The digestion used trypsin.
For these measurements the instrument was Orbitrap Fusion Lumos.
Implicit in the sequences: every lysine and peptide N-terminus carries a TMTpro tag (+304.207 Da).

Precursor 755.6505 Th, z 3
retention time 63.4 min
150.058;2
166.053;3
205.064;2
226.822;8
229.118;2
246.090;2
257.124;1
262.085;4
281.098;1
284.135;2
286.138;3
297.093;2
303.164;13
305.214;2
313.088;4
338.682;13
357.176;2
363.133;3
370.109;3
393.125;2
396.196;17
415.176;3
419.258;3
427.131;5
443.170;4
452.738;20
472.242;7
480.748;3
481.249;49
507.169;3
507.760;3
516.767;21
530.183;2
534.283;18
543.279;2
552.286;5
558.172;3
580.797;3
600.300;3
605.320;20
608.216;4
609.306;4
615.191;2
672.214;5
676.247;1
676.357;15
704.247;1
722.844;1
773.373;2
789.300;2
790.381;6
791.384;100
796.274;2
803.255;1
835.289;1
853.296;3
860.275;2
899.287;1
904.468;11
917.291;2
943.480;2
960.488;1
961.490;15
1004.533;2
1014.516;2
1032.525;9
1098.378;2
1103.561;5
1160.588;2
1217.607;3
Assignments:
166.053 → y1 +M(ox)
313.088 → y2 +M(ox)
370.109 → y3 +G
427.131 → y4 +G
558.172 → y5 +M
615.191 → y6 +G
672.214 → y7 +G
803.255 → y8 +M
860.275 → y9 +G
917.291 → y10 +G
419.258 → b1 +N
534.283 → b2 +D
605.320 → b3 +A
676.357 → b4 +A
791.384 → b5 +D
904.468 → b6 +L
961.490 → b7 +G
1032.525 → b8 +A
1103.561 → b9 +A
1160.588 → b10 +G
1217.607 → b11 +G
363.133 → y4-CH4SO
608.216 → y7-CH4SO
796.274 → y9-CH4SO
853.296 → y10-CH4SO
1098.378 → y13-CH4SO
773.373 → b5-H2O
943.480 → b7-H2O
1014.516 → b8-H2O
1004.533 → a8
205.064 → internal GM(ox)
229.118 → internal DL
246.090 → internal GGM
257.124 → internal GAAG
262.085 → internal GGM(ox)
286.138 → internal DLG
357.176 → internal ADLG
393.125 → internal MGGM(ox)
305.214 → tag ion
Proposed sequence: NDAADLGAAGGMGGMGGMGGM(ox)M(ox) (confidence 0.95)
PTMs: oxidation on M21 and oxidation on M22 | Share of listed intensity explained: 57% | Bonds covered: 21 of 21 | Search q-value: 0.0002 | Residues the ladder does not order: none